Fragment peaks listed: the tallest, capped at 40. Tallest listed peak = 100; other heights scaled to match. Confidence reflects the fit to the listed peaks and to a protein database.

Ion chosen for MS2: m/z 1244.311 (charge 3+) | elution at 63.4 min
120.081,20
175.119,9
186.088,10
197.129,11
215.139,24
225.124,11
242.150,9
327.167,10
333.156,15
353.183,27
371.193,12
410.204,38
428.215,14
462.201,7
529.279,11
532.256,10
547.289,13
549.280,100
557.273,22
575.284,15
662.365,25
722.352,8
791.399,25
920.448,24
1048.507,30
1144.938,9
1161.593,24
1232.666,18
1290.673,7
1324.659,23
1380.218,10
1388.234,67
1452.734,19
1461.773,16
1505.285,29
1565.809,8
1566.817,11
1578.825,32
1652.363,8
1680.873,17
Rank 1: EIQGFFSFPVDNLRASPFLLQYIQEEIPNYR (0.99)
PTMs: none; Protein match: Phosphoribosyl pyrophosphate synthase-associated protein 1 (PRPSAP1, Q14558); Residues: 139-169; Observed mass: 3729.911 Da; Order taken from the database: E1-Q3, P9-D11, N12-L19, P28-Y30
Assignments: 175.119: y1+; 549.280: y4+; 662.365: y5+; 791.399: y6+; 920.448: y7+; 1048.507: y8+; 1161.593: y9+; 1324.659: y10+; 1452.734: y11+; 1565.809: y12+; 1232.666: y20++; 1388.234: y23++; 1461.773: y24++; 1505.285: y25++; 1578.825: y26++; 1652.363: y27++; 1680.873: y28++; 371.193: b3+; 428.215: b4+; 575.284: b5+; 722.352: b6+; 532.256: y4-NH3+; 225.124: b2-H2O+; 353.183: b3-H2O+; 410.204: b4-H2O+; 557.273: b5-H2O+; 215.139: a2+; 547.289: a5+; 186.088: internal QG; 197.129: internal PV; 242.150: internal IQ; 333.156: internal QGF; 120.081: F immonium; 1566.817: y12+ isotope

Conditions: The sample was sourced from Homo sapiens. The protease here was trypsin. The data were collected using HCD fragmentation.